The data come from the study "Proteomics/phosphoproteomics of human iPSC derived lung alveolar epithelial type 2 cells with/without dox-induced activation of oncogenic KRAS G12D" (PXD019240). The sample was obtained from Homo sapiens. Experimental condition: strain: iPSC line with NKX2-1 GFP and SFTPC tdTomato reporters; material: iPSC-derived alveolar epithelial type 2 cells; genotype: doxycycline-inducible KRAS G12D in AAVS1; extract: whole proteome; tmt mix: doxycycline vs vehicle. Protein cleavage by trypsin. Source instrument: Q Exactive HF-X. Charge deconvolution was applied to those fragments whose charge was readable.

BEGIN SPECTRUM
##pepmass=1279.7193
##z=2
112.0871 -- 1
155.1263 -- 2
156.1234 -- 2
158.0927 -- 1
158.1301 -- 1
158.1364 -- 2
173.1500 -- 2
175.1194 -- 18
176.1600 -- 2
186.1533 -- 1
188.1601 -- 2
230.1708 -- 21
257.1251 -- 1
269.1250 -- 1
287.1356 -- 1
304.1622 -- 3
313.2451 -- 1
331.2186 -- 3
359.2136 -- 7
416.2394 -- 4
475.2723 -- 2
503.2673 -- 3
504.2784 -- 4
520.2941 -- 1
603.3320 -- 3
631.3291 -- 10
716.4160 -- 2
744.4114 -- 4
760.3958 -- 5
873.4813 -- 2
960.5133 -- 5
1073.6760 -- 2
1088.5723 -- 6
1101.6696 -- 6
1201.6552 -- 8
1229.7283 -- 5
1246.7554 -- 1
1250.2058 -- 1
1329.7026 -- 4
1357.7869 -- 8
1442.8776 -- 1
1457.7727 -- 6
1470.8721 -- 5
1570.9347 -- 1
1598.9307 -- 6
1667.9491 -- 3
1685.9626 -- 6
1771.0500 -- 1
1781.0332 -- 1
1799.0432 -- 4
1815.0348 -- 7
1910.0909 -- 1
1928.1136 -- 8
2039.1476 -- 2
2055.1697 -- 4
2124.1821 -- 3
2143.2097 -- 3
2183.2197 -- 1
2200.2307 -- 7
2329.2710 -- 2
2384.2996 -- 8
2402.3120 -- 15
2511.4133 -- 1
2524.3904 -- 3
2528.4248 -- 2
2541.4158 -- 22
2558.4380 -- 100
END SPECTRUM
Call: (+229.16)-EGSQLK(+229.16)QQIQSIQQSIER [secure]
Elemental formula: C103[13C]8H190N30[15N]2O36
Calculated monoisotopic mass: 2557.4230 Da
Mass error: +0.4 ppm
Matched intensity: 80%
Cleavages seen: 15 of 17
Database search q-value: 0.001
Source protein: NHP2-like protein 1 (SNU13, P55769)
Residues: 108-125
Protein's organism: Homo sapiens
Precursor neutral mass: 2557.424 Da
Stretches of unproven order: S15-I16
Explained peaks: 112.09 (immonium R-NH3), 158.09 (y(1)-NH3), 175.12 (y(1)), 230.17 (intact tag), 257.13 (internal QQ), 287.14 (y(2)-NH3), 304.16 (y(2)), 331.22 (a(1)), 359.21 (b(1)), 416.24 (b(2)), 475.27 (a(3)), 503.27 (b(3)), 504.28 (y(4)), 603.33 (a(4)), 631.33 (b(4)), 716.42 (a(5)), 744.41 (b(5)), 760.40 (y(6)), 873.48 (y(7)), 960.51 (y(8)), 1073.68 (a(6)), 1088.57 (y(9)), 1101.67 (b(6)), 1201.66 (y(10)), 1229.73 (b(7)), 1357.79 (b(8)), 1442.88 (a(9)), 1457.77 (y(12)), 1470.87 (b(9)), 1570.93 (a(10)), 1598.93 (b(10)), 1667.95 (b(11)-H2O), 1685.96 (b(11)), 1771.05 (a(12)), 1781.03 (b(12)-H2O), 1799.04 (b(12)), 1815.03 (y(13)), 1910.09 (b(13)-NH3), 1928.11 (y(14)), 2039.15 (y(15)-NH3), 2055.17 (b(14)), 2124.18 (b(15)-H2O), 2143.21 (y(16)), 2183.22 (y(17)-NH3), 2200.23 (y(17)), 2558.44 (precursor)